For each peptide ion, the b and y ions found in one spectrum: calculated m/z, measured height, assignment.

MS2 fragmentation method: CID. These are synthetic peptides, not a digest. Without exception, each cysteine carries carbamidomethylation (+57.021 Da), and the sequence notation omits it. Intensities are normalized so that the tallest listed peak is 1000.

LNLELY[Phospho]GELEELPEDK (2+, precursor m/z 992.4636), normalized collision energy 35
{391.182, 30} y3
{470.261, 160} b4
{488.235, 1000} y4
{579.780, 110} y10^2
{583.345, 100} b5
{601.319, 260} y5
{730.362, 330} y6
{757.837, 60} y12^2
{822.358, 80} y13^2
{826.375, 190} b6
{859.404, 380} y7
{878.900, 280} y14^2
{883.396, 120} b7
{935.922, 160} y15^2
{972.488, 380} y8
{1012.439, 150} b8
{1101.531, 110} y9
{1125.523, 150} b9
{1158.552, 460} y10
{1254.565, 200} b10
{1383.608, 420} b11
{1401.582, 340} y11
{1496.692, 900} b12
{1514.666, 280} y12
{1643.709, 50} y13
{1722.787, 30} b14
{1756.793, 40} y14
{1837.814, 40} b15

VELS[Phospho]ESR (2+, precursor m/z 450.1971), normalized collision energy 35
{175.119, 30} y1
{229.118, 460} b2
{336.142, 20} y5^2
{342.202, 130} b3
{391.194, 20} y3
{400.663, 1000} y6^2
{558.192, 200} y4
{671.276, 570} y5
{725.275, 10} b6
{800.319, 10} y6

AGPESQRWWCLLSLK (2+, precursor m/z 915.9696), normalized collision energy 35
{347.229, 390} y3
{355.161, 30} b4
{442.193, 90} b5
{456.720, 50} b8^2
{460.313, 250} y4
{549.759, 40} b9^2
{553.297, 50} y8^2
{570.252, 40} b6
{573.397, 190} y5
{629.775, 260} b10^2
{631.347, 60} y9^2
{686.317, 430} b11^2
{695.377, 40} y10^2
{726.353, 380} b7
{733.428, 360} y6
{738.893, 550} y11^2
{742.859, 150} b12^2
{786.375, 190} b13^2
{803.414, 70} y12^2
{842.917, 160} b14^2
{851.940, 360} y13^2
{880.451, 240} y14^2
{919.507, 20} y7
{1098.512, 730} b9
{1105.586, 240} y8
{1258.542, 260} b10
{1261.687, 80} y9
{1371.626, 450} b11
{1389.746, 20} y10
{1476.778, 30} y11
{1484.710, 1000} b12
{1571.742, 330} b13
{1684.826, 220} b14
{1702.873, 80} y13

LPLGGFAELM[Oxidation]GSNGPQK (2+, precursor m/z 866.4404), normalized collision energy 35
{324.228, 10} b3
{372.224, 20} y3
{381.250, 10} b4
{429.246, 40} y4
{438.271, 10} b5
{543.289, 50} y5
{585.340, 50} b6
{630.321, 20} y6
{647.808, 10} y12^2
{656.377, 60} b7
{687.342, 100} y7
{704.830, 20} y14^2
{761.372, 30} y15^2
{785.419, 100} b8
{809.898, 230} y16^2
{834.377, 1000} y8
{898.503, 50} b9
{947.461, 110} y9
{1045.539, 60} b10
{1076.504, 100} y10
{1102.560, 10} b11
{1147.541, 120} y11
{1189.592, 20} b12
{1294.610, 30} y12
{1303.635, 40} b13
{1351.631, 30} y13
{1360.657, 20} b14
{1408.653, 80} y14
{1457.709, 10} b15
{1521.737, 20} y15
{1585.768, 20} b16

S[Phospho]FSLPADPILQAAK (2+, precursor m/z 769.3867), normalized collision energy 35
{289.187, 10} y3
{315.074, 110} b2
{402.106, 140} b3
{417.246, 50} y4
{512.295, 70} y10^2
{515.190, 50} b4
{530.330, 20} y5
{568.837, 70} y11^2
{612.243, 10} b5
{683.280, 10} b6
{740.466, 150} y7
{798.307, 10} b7
{855.493, 40} y8
{926.531, 10} y9
{1023.583, 1000} y10
{1136.667, 40} y11
{1223.699, 10} y12
{1249.586, 10} b11

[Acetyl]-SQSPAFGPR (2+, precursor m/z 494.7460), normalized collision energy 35
{175.119, 320} y1
{238.634, 30} y4^2
{258.108, 100} b2
{272.172, 100} y2
{274.153, 20} y5^2
{322.679, 40} y6^2
{329.193, 210} y3
{345.140, 190} b3
{366.195, 70} y7^2
{430.225, 300} y8^2
{442.193, 70} b4
{476.262, 1000} y4
{513.230, 150} b5
{547.299, 50} y5
{644.352, 440} y6
{660.299, 160} b6
{717.320, 60} b7
{731.383, 280} y7
{814.373, 200} b8
{859.442, 20} y8

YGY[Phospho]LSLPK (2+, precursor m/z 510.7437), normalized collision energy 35
{147.113, 20} y1
{221.092, 10} b2
{222.644, 10} y4^2
{244.166, 590} y2
{357.250, 300} y3
{400.701, 20} y6^2
{429.212, 20} y7^2
{444.282, 1000} y4
{464.122, 400} b3
{557.366, 320} y5
{577.206, 480} b4
{664.238, 110} b5
{777.322, 550} b6
{800.395, 10} y6
{857.417, 30} y7
{874.375, 60} b7

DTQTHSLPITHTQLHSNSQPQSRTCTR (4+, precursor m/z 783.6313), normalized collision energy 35
{335.835, 18} y8^3
{378.521, 18} y9^3
{390.693, 18} y6^2
{407.532, 18} y10^3
{411.207, 35} b11^3
{440.712, 18} b8^2
{444.890, 18} b12^3
{446.188, 70} b4
{474.557, 18} y12^3
{503.248, 70} y8^2
{520.243, 105} y13^3
{525.271, 18} b14^3
{537.245, 105} y4
{547.777, 53} b10^2
{557.938, 53} y14^3
{567.278, 53} y9^2
{583.247, 123} b5
{600.624, 35} y15^3
{610.794, 53} y10^2
{616.307, 123} b11^2
{634.306, 246} y16^3
{637.982, 53} b17^3
{666.831, 175} b12^2
{667.815, 526} y11^2
{670.279, 175} b6
{679.993, 246} y17^3
{693.346, 193} y5
{709.679, 123} b19^3
{711.331, 562} y12^2
{713.675, 351} y18^3
{730.860, 298} b13^2
{742.030, 123} b20^3
{751.370, 333} y19^3
{813.726, 18} b22^3
{821.415, 562} y21^3
{836.403, 631} y14^2
{850.426, 1000} y22^3
{855.932, 70} b15^2
{865.760, 35} b23^3
{880.416, 88} b8
{896.112, 702} y23^3
{899.448, 53} b16^2
{900.432, 597} y15^2
{908.437, 35} y7
{929.795, 298} y24^3
{950.956, 719} y16^2
{956.469, 35} b17^2
{972.481, 53} y25^3
{986.469, 53} b26^3
{993.500, 105} b9
{999.985, 35} b18^2
{1005.489, 70} y8
{1006.164, 35} y26^3
{1019.485, 281} y17^2
{1064.014, 88} b19^2
{1070.009, 351} y18^2
{1094.548, 70} b10
{1126.551, 70} y19^2
{1175.078, 386} y20^2
{1176.570, 140} b21^2
{1231.607, 88} b11
{1275.135, 70} y22^2